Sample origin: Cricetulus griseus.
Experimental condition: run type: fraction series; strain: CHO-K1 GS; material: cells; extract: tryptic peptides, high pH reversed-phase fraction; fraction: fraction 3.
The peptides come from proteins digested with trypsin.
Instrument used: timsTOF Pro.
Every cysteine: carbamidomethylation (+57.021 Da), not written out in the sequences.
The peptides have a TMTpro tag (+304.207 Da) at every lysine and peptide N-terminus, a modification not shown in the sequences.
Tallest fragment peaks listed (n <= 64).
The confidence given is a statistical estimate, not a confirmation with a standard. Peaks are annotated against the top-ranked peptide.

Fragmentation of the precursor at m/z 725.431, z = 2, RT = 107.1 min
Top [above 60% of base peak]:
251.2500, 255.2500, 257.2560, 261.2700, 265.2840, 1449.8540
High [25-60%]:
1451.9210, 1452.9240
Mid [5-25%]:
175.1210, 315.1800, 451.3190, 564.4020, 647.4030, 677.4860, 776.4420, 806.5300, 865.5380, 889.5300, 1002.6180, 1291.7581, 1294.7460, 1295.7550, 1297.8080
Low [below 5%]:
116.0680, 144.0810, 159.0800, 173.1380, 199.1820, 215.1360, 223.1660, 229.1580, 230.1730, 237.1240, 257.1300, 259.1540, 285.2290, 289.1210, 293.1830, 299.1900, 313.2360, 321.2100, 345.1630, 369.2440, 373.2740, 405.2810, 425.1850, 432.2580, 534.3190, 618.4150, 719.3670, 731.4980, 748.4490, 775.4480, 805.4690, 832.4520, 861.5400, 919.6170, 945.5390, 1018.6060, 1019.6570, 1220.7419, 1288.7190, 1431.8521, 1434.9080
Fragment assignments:
y(1)	175.12
y(3)-H2O	315.18
y(4)	432.26
b(3)	618.42
y(7)	719.37
b(4)	731.50
y(8)	832.45
y(9)	945.54
b(7)	1018.61
p	1449.85
Assignment: SILLATDVASR (prob. 0.90)
Modified residues: only the fixed ones; Chemical formula: C57[13C]7H113N15[15N]2O20; Monoisotopic mass: 1448.8523 Da; Cleavages seen: 5 of 10; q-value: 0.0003; Observed mass: 1448.847 Da; Order not fixed by the main ion series: S1-I2, A5-D7, V8-S10